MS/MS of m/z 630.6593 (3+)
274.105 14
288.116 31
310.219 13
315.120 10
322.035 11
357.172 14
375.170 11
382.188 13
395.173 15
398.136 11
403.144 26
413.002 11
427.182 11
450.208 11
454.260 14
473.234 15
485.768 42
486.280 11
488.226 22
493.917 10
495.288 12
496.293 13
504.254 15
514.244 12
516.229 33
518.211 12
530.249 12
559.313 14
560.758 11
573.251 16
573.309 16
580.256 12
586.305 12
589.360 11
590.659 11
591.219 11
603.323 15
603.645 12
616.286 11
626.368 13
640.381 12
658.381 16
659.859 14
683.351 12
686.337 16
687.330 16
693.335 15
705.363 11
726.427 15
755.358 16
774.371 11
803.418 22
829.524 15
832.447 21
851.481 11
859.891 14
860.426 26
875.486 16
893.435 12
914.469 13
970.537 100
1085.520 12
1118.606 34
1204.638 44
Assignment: (+57.02)-IDASELSFPFHESILK
Confidence: 0.85
Other candidates: none in contention
Mods: carbamidomethylation on the N-terminus | Precursor mass error: -0.5 ppm | Intensity explained: 34% | Backbone bonds with an ion: 8 of 15 | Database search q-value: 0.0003 | Species: Homo sapiens | Measured neutral mass: 1888.956 Da | Order not shown by the fragments: D2-A3, S4-E5, P9-F10, E12-K16
Fragment ions:
589.360: y5
726.427: y6
970.537: y8
485.768: y8^2+
559.313: y9^2+
1204.638: y10
860.426: y15^2+
357.172: b3
573.251: b5
686.337: b6
755.358: b7-H2O
274.105: internal-DAS
382.188: internal-PFH
403.144: internal-DASE

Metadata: Taxon: Homo sapiens. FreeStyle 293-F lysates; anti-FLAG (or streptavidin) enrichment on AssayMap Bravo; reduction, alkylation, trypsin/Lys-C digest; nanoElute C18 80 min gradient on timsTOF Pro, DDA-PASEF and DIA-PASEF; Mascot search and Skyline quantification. Experimental condition: strain: FreeStyle 293-F; material: cells; treatment: biotinylated GCGR antagonist; dose: 1 µM; time: 10 min. Protein digestion was performed with trypsin.